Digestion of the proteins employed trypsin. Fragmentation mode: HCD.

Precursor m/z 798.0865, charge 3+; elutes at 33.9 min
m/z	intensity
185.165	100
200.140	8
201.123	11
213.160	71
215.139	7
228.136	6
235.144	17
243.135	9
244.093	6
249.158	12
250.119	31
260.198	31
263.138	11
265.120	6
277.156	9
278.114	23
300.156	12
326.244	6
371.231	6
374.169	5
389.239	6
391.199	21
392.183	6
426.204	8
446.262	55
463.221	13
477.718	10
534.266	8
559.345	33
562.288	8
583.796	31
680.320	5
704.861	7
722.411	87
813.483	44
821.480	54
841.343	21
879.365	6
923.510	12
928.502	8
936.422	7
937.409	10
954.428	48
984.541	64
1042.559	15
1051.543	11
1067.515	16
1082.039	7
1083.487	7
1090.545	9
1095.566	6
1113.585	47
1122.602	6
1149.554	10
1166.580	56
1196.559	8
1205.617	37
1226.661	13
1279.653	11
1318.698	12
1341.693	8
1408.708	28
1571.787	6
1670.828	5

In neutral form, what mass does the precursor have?
2391.238 Da, from (m/z − 1.00728) × 3.

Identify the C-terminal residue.
It is lysine (K).

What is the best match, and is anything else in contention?
VLLGTHTSNQDLEYVYIGEIK
Estimated confidence: high

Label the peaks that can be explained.
185.165 = a2, 213.160 = b2, 215.139 = internal-LE-CO, 235.144 = internal-YV-CO, 243.135 = internal-LE, 244.093 = internal-QD, 249.158 = internal-YI-CO, 260.198 = y2, 263.138 = internal-YV, 277.156 = internal-YI, 300.156 = internal-IGE, 326.244 = b3, 371.231 = y3-H2O, 374.169 = internal-EYV-H2O, 389.239 = y3, 392.183 = internal-EYV, 426.204 = internal-YVY, 446.262 = y4, 463.221 = internal-YIGE, 559.345 = y5, 583.796 = b11²⁺, 704.861 = b13²⁺, 722.411 = b7, 821.480 = y7, 923.510 = b9, 984.541 = y8, 1051.543 = b10, 1082.039 = y19-NH3²⁺, 1090.545 = y19²⁺, 1095.566 = y9-H2O, 1113.585 = y9, 1149.554 = b11-NH3, 1166.580 = b11, 1226.661 = y10, 1279.653 = b12, 1341.693 = y11, 1408.708 = b13, 1571.787 = b14, 1670.828 = b15